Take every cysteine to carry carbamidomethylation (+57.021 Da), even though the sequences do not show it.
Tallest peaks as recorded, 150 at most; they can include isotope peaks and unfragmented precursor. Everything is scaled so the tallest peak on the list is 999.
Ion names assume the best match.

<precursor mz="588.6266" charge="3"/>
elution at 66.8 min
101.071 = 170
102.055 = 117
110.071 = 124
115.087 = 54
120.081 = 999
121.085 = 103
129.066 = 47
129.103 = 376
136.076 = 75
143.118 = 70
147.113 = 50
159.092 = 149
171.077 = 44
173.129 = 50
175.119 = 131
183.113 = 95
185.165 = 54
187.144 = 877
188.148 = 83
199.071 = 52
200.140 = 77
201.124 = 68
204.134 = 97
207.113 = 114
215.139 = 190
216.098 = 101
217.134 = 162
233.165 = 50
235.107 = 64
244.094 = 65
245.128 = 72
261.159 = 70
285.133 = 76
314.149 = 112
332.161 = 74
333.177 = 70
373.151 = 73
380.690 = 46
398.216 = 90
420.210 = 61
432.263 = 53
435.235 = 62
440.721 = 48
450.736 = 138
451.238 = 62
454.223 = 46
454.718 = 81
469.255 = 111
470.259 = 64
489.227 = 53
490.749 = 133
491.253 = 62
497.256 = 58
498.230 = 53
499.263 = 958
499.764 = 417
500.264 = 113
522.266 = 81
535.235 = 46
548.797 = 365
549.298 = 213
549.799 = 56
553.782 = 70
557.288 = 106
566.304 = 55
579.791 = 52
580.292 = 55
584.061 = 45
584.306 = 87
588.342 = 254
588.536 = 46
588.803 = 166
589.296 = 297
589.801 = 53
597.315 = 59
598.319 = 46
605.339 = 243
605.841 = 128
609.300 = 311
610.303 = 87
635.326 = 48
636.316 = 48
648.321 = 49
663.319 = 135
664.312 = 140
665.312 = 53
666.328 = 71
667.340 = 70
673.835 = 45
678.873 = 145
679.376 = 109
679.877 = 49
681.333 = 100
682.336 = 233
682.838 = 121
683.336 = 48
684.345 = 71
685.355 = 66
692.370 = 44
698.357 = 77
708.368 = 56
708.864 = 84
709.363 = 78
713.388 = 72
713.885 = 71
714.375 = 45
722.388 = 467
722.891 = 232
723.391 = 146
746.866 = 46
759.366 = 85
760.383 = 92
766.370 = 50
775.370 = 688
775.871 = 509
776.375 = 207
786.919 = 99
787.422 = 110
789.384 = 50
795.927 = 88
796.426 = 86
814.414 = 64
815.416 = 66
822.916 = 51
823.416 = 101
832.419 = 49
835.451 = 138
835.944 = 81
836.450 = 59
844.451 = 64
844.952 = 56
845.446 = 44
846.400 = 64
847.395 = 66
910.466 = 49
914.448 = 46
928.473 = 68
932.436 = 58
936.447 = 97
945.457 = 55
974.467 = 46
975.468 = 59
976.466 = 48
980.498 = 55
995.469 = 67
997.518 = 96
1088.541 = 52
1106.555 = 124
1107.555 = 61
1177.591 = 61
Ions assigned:
* 147.113 = y1 +K
* 204.134 = y2 +G
* 333.177 = y3 +E
* 420.210 = y4 +S
* 535.235 = y5 +D
* 648.321 = y6 +I
* 936.447 = y8 +CK
* 1106.555 = y10 +GL
* 553.782 = y10^2
* 1177.591 = y11 +A
* 682.336 = y12^2 +W
* 746.866 = y13^2 +E
* 775.370 = y14^2 +G
* 215.139 = b2 +TL
* 129.103 = y1-H2O
* 1088.541 = y10-H2O
* 580.292 = y11-H2O^2
* 766.370 = y14-H2O^2
* 187.144 = a2
* 373.151 = int GEW
* 102.055 = imm. E
* 159.092 = imm. W
* 188.148 = a2+i
* 682.838 = y12^2+i
* 683.336 = y12^2+2i
* 775.871 = y14^2+i
* 776.375 = y14^2+2i
* 1107.555 = y10+i
Proposed peptides: {"TLGEWAGLCKIDSEGK": "confident, 99%"}
Elemental formula: C76H122N20O26S | Explained intensity: 26% | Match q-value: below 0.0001 | Observed mass: 1762.858 Da | Residues whose order the peaks leave open: T1-L2, G7-L8, C9-K10
Looks chimeric with: HFLAQSFNTNEDIAEKLQSPDDERK/5 at m/z 587.29, with b2 285.133, b3 398.216, b4 469.255, b5 597.315, b6 684.345, y6 759.366, y7 846.400, b8 945.457

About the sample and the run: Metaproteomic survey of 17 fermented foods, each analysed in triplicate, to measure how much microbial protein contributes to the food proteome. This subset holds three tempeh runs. The sample: material: tempeh; extract: SDS lysate, S-Trap tryptic peptides. The digestion used trypsin. Setup: Orbitrap Exploris 480, HCD.